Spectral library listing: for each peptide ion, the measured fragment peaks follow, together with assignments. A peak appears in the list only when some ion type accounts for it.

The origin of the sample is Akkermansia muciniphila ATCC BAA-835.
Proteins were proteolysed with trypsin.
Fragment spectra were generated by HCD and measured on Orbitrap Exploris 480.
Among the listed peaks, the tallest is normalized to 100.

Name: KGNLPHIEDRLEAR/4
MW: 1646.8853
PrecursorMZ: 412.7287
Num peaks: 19
110.071 29 imm H
172.072 29 internal-GN
175.119 11 y1+
235.119 7 internal-PH
246.156 19 y2+
283.139 7 b3-NH3+
315.672 10 b6-NH3++
322.696 11 y5++
380.207 33 y6++
396.224 12 b4-NH3+
408.472 96 precursor-NH3++++
408.723 98 precursor-NH3++++ M+1
444.731 26 y7++
501.272 68 y8++
507.270 34 y13+++
569.802 49 y9++
618.328 100 y10++
674.870 6 y11++
675.372 7 y11++ M+1
Confidence: 99%

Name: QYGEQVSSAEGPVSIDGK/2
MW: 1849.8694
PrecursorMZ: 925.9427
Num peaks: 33
101.071 7 a1+
129.102 8 y1-H2O+
187.071 19 internal-GE
204.134 18 y2+
264.134 24 a2+
292.129 11 b2+
297.119 8 internal-GEQ-H2O
315.129 18 internal-GEQ
319.161 24 y3+
432.247 11 y4+
460.183 11 b4-H2O+
461.167 21 b4-NH3+
478.193 20 b4+
519.277 40 y5+
588.242 8 b5-H2O+
589.225 26 b5-NH3+
606.253 8 b5+
687.312 8 b6-H2O+
688.294 28 b6-NH3+
705.320 8 b6+
715.401 17 y7+
772.420 44 y8+
775.327 6 b7-NH3+
901.462 23 y9+
916.937 61 precursor-H2O++
972.501 20 y10+
1059.531 32 y11+
1128.550 7 y12-H2O+
1146.563 100 y12+
1245.631 32 y13+
1356.663 9 y14-NH3+
1373.689 12 y14+
1559.754 18 y16+
Confidence: 99%

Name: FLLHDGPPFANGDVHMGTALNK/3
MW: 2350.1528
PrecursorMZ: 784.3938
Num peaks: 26
110.071 100 imm H
120.081 85 imm F
129.102 89 y1-H2O+
147.113 38 y1+
233.165 33 a2+
253.093 29 internal-HD
261.157 97 b2+
436.227 52 y8++
485.760 31 y9++
603.347 47 y6+
626.330 48 b5+
659.980 72 y19+++
683.352 43 b6+
734.384 67 y7+
809.392 29 b15++
834.911 61 y16++
863.424 51 y17++
871.446 53 y8+
920.940 45 y18++
970.518 28 y9+
989.468 72 b19++
1024.529 27 b9+
1046.011 33 b20++
1095.565 28 b10+
1256.609 37 y12+
1381.650 36 b13+
Confidence: 99%

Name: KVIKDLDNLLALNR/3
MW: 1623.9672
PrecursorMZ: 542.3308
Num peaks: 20
175.119 7 y1+
272.135 5 y2-NH3+
289.162 6 y2+
341.256 8 b3+
402.246 23 y3+
455.257 9 b8-NH3++
463.768 6 b8++
473.283 100 y4+
511.801 7 b9-NH3++
520.312 5 b9++
586.368 82 y5+
642.868 5 y11++
812.480 10 b7+
813.488 10 y7+
909.505 15 b8-NH3+
926.532 15 b8+
928.521 6 y8+
1022.585 4 b9-NH3+
1039.617 11 b9+
1156.629 5 y10+
Confidence: 99%

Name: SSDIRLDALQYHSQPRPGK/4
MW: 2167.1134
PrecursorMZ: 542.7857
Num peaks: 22
110.071 29 imm H
129.102 15 y1-H2O+
136.076 13 imm Y
147.076 37 a2+
175.071 18 b2+
453.748 18 y8++
535.278 15 y9++
538.284 9 precursor-H2O++++
538.531 9 precursor-NH3++++
554.342 20 y5+
589.324 8 y15+++
590.313 23 y10-H2O++
590.799 12 y10-NH3++
599.312 11 y10++
627.014 68 y16+++
665.358 100 y17+++
682.396 9 y6+
691.373 9 y12++
694.369 72 y18+++
769.432 37 y7+
858.438 9 b8+
906.498 15 y8+
Confidence: 99%